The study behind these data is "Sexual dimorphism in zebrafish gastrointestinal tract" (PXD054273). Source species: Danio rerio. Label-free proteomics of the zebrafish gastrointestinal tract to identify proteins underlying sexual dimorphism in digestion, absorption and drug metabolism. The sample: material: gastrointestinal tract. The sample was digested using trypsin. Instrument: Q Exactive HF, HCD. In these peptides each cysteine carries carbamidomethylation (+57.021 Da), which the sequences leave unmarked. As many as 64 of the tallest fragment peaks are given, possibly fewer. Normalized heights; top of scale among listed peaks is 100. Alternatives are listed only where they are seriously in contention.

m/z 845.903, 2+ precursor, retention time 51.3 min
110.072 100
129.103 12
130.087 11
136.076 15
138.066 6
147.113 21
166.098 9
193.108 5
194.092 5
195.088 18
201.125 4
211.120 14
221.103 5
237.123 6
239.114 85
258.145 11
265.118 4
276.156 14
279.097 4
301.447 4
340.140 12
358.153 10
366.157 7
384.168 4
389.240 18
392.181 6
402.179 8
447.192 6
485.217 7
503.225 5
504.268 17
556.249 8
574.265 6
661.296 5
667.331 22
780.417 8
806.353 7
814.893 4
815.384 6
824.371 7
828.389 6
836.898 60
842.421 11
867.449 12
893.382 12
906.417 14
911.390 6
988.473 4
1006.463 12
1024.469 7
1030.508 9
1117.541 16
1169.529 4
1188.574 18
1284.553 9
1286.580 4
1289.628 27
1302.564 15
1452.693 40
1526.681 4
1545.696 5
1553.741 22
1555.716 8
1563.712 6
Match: HTYTASYSIYDLEK, 0.99
Mods: none
Molecular formula: C77H111N17O26
Matched intensity: 82%
Bond coverage: 13 of 13
Residues whose order the peaks leave open: none
Annotated peaks:
- imm. H, 110.072
- b2, 239.114
- precursor-H2O++, 836.898
- y12, 1452.693
- y11, 1289.628
- y5, 667.331
- y13, 1553.741
- y1, 147.113
- y3, 389.240
- y10, 1188.574
- y4, 504.268
- y9, 1117.541
- b11, 1302.564
- imm. Y, 136.076
- y2, 276.156
- a2, 211.120
- y7, 867.449
- b8-H2O, 893.382
- b9-H2O, 1006.463
- y1-H2O, 129.103
- y2-H2O, 258.145
- y1-NH3, 130.087
- b11-H2O, 1284.553
- y8, 1030.508
- b3, 402.179
- b5-H2O, 556.249
- y6, 780.417
- b9, 1024.469
- b7-H2O, 806.353
- b4-H2O, 485.217
- b5, 574.265
- b8, 911.390
- int. TY-CO, 237.123
- int. IYD, 392.181
- b8-H2O++, 447.192
- b2-H2O, 221.103
- b4, 503.225
- b6, 661.296
- int. YD, 279.097
- int. SI, 201.125
- b10-H2O, 1169.529
- int. TY, 265.118
- b3-H2O, 384.168
- b13-H2O, 1526.681